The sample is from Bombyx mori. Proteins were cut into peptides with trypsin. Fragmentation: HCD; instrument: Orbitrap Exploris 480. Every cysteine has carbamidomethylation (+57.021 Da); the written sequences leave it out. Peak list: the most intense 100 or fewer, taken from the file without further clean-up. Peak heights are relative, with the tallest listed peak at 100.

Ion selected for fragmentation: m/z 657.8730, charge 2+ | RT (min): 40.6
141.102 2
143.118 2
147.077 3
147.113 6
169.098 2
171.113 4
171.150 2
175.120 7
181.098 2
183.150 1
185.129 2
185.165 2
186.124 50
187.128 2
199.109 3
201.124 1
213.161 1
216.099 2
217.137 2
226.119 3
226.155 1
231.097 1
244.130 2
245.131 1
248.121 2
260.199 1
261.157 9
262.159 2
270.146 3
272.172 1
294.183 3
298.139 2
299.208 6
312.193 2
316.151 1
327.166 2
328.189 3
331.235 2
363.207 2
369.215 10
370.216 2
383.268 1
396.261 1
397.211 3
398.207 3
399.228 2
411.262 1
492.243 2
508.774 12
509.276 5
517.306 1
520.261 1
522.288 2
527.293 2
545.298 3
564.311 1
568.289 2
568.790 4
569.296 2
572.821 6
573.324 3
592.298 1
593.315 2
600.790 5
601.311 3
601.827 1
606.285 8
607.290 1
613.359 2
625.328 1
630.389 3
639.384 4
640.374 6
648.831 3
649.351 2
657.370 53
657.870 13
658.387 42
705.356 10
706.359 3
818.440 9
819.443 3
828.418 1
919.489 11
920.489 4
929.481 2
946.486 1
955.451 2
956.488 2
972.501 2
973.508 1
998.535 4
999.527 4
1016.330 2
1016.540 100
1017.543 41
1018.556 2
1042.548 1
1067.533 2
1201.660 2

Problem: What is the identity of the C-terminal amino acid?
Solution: It is arginine (R).

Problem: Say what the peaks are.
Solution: y(1)+ +R = 175.120, y(4)+ +ETS = 492.243, y(5)+ +N = 606.285, y(6)+ +V = 705.356, y(7)+ +L = 818.440, y(8)+ +T = 919.489, y(9)+ +P = 1016.540, y(9)++ = 508.774, y(10)++ +K = 572.821, y(11)+ +G = 1201.660, b(2)+ +IG = 171.113, b(3)+ +K = 299.208, b(4)+ +P = 396.261, y(9)-H2O+ = 998.535, y(10)-NH3++ = 564.311, a(2)+ = 143.118, prec++ = 657.870, int(PT-H2O) = 181.098, int(LV-CO) = 185.165, int(GK) = 186.124, int(PT) = 199.109, int(LV) = 213.161, int(KP) = 226.155, int(ET) = 231.097, int(PTL-H2O) = 294.183, int(PTL) = 312.193, int(PTLV) = 411.262, int(GK) isotope = 187.128, y(9)++ isotope = 509.276, y(10)++ isotope = 573.324, y(5)+ isotope = 607.290, y(6)+ isotope = 706.359, y(7)+ isotope = 819.443, y(8)+ isotope = 920.489, y(9)+ isotope = 1017.543

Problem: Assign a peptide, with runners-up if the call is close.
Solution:
1) IGKPTLVNETSR [0.99]

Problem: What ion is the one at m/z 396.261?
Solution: At m/z 396.261: b(4)+, corresponding to the first 4 residues (IGKP), charge 1+.